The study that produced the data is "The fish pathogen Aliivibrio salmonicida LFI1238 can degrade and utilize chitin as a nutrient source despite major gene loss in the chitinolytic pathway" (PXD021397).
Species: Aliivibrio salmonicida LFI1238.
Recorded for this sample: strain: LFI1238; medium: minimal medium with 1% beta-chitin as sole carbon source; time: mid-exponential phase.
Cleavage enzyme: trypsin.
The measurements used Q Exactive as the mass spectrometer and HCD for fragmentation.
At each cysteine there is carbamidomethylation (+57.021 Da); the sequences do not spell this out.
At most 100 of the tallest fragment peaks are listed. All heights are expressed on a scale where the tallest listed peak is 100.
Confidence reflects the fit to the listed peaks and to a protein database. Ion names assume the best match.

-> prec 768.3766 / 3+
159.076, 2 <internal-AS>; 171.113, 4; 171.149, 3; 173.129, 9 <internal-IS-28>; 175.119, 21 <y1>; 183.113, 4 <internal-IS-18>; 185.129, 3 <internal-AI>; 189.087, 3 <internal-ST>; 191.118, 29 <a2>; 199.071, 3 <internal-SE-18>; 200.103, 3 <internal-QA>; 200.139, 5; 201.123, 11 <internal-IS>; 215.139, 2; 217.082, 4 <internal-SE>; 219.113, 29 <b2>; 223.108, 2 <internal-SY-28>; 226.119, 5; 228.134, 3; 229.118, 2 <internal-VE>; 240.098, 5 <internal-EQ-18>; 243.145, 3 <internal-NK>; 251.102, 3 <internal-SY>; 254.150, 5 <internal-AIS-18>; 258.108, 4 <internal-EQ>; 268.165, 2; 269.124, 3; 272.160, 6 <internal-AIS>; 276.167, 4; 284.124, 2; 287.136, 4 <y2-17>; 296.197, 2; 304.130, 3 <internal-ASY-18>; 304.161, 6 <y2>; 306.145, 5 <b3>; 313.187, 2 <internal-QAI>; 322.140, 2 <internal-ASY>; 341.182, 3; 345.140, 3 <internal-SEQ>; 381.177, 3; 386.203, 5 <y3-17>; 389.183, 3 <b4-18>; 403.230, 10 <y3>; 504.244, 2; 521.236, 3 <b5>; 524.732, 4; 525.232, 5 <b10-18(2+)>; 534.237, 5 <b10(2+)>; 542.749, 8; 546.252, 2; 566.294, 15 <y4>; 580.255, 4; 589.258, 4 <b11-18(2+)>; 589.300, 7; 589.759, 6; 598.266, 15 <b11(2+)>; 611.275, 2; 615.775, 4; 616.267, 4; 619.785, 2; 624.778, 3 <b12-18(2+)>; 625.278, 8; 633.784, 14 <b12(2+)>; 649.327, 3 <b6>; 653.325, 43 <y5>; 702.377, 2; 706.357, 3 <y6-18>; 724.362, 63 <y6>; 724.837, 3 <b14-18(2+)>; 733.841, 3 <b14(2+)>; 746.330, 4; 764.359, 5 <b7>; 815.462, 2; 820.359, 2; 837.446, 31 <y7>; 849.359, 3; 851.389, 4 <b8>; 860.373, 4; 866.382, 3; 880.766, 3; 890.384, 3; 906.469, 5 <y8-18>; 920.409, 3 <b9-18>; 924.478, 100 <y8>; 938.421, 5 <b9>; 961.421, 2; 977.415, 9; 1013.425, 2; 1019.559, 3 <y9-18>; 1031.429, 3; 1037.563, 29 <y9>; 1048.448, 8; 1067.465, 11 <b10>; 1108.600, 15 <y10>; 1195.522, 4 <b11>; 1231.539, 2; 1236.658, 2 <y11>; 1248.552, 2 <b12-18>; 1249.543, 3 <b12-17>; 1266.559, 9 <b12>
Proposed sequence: FASTNKDSSEQAISLASYVER
Conf.: 99%
Theoretical neutral mass: 2302.1077 Da
Mass error: +0.1 ppm
Bond coverage: 18 of 20
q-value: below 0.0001
From protein: Chaperone protein HtpG (htpG, B6EHJ9)
Location: 409-429
Organism: Aliivibrio salmonicida
Precursor neutral mass: 2302.108 Da
Stretches of unproven order: F1-A2, T4-N5